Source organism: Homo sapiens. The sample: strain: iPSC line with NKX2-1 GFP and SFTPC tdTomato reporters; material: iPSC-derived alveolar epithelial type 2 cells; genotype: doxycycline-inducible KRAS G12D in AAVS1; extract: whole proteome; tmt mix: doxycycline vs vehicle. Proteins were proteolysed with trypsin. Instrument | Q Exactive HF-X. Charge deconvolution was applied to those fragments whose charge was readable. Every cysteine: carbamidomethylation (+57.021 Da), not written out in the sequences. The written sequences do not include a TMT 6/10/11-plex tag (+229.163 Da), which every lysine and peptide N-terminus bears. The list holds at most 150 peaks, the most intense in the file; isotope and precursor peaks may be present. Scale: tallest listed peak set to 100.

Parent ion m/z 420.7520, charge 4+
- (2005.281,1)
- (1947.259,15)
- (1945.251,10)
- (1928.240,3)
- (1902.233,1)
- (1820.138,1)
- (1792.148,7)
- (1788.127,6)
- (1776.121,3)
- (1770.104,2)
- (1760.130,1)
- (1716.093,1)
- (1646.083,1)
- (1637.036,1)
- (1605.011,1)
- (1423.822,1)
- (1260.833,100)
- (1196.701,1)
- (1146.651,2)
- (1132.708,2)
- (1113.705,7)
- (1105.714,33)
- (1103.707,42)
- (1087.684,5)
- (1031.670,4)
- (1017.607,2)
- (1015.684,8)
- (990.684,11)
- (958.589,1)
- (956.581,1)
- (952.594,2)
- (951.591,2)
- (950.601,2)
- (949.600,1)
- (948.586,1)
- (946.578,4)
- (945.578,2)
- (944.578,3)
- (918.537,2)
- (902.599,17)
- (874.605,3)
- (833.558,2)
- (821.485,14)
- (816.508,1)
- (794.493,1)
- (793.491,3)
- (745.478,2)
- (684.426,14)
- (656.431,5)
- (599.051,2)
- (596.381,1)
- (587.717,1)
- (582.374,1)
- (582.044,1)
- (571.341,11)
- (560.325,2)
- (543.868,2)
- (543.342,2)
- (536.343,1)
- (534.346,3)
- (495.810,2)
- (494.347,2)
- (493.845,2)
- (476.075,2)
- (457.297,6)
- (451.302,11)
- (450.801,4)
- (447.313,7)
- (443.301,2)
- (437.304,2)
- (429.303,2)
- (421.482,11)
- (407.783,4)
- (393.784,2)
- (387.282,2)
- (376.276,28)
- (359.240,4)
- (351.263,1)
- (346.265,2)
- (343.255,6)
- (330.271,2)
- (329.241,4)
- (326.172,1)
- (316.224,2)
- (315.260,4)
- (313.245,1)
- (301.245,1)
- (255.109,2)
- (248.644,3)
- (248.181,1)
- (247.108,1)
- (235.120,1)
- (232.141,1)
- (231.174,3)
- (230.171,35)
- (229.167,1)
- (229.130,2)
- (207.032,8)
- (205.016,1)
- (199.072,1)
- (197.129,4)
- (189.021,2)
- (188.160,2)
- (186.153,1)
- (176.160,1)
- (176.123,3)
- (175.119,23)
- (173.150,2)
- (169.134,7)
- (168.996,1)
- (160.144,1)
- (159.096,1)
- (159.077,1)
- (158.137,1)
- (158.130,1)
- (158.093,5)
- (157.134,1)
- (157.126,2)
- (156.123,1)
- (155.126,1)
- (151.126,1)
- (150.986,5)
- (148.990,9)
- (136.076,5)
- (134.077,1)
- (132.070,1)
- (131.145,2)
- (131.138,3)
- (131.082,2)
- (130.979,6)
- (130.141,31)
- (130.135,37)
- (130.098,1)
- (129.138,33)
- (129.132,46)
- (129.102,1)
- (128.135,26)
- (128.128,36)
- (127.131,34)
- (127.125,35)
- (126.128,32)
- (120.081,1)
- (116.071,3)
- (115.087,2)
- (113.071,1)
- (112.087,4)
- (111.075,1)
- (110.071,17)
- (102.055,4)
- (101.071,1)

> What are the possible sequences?
VQNIHPVESAK
Confidence: high, 99%

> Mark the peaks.
376.276 y1, 447.313 y2, 534.346 y3, 329.241 b1, 457.297 b2, 571.341 b3, 684.426 b4, 821.485 b5, 918.537 b6, 1017.607 b7, 1146.651 b8, 301.245 a1, 429.303 a2, 543.342 a3, 656.431 a4, 793.491 a5, 101.071 imm Q, 102.055 imm E, 110.071 imm H, 230.171 cleaved tag, 126.128 reporter, 127.125 reporter, 127.131 reporter, 128.128 reporter, 128.135 reporter, 129.132 reporter, 129.138 reporter, 130.135 reporter, 130.141 reporter, 131.138 reporter, 131.145 reporter, 111.075 imm H isotope, 231.174 cleaved tag isotope, 794.493 a5 isotope

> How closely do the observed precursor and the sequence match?
Calculated m/z 420.7516 implies an error of +1.0 ppm.

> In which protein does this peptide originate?
Nucleobindin-2 (NUCB2, P80303), residues 34 to 44.

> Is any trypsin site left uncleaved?
There are none.